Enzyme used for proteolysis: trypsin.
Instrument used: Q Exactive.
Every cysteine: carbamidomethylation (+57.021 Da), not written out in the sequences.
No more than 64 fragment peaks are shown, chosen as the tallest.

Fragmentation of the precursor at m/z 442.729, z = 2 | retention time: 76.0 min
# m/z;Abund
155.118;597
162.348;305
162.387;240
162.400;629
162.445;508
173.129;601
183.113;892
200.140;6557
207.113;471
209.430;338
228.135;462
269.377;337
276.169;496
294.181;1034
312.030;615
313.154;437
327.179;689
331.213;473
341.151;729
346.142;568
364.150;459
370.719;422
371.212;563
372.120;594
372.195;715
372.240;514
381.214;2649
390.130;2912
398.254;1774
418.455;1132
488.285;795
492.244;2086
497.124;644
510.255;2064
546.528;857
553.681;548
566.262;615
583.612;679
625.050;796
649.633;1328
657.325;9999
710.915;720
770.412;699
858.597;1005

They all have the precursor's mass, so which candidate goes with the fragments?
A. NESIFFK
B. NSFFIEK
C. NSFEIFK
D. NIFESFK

Chosen: D (NIFESFK).

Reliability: 99%
Annotation: {"y5": 657.325, "a2": 200.140, "y3": 381.214, "y4-H2O": 492.244, "y4": 510.255, "y2": 294.181, "y6": 770.412, "internal FES-H2O": 346.142, "y2-H2O": 276.169, "b2": 228.135, "internal FES": 364.150}